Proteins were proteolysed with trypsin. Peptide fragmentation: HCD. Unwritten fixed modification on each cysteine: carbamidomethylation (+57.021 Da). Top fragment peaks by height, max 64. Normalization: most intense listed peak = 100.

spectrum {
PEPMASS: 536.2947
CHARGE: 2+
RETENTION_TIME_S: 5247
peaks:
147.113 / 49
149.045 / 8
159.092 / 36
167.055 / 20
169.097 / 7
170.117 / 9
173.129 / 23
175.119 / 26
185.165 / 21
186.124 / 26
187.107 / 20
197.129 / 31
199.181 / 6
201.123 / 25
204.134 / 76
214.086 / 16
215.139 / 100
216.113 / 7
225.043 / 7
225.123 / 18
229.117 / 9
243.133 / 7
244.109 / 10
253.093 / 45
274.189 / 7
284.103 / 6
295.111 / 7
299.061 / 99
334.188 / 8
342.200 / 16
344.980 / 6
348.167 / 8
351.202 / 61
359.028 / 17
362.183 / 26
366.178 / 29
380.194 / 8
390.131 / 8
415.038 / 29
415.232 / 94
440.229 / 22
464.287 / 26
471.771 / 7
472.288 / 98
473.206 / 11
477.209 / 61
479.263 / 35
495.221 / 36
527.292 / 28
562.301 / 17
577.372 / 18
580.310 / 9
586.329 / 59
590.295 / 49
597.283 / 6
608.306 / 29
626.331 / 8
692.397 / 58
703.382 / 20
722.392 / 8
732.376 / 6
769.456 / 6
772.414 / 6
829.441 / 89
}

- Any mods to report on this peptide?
  No, none.

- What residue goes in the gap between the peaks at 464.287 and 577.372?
  That is a gap of 113.085, so it matches leucine or isoleucine (L/I) (residue mass 113.084).

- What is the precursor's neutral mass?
  1070.575 Da [(m/z − 1.00728) × 2].

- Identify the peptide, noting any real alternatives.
  * EIHDILFGK 0.99

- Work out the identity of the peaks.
  - a2, 215.14
- y7++, 415.23
- y2, 204.13
- b4-H2O, 477.21
- y3, 351.20
- y6, 692.40
- y1, 147.11
- b5-H2O, 590.30
- int(HD), 253.09
- b4, 495.22
- int(IHDI), 479.26
- b5, 608.31
- int(IHD), 366.18
- parent-H2O++, 527.29
- b3-H2O, 362.18
- y4, 464.29
- y2-H2O, 186.12
- int(DI-CO), 201.12
- b6-H2O, 703.38
- y2-NH3, 187.11
- b2-H2O, 225.12
- y5, 577.37
- int(DIL), 342.20
- a5, 580.31
- int(DI), 229.12
- b3, 380.19
- y8++, 471.77
- b2, 243.13

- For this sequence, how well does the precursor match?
  Referenced to the computed m/z of 536.2953, the error is -1.1 ppm.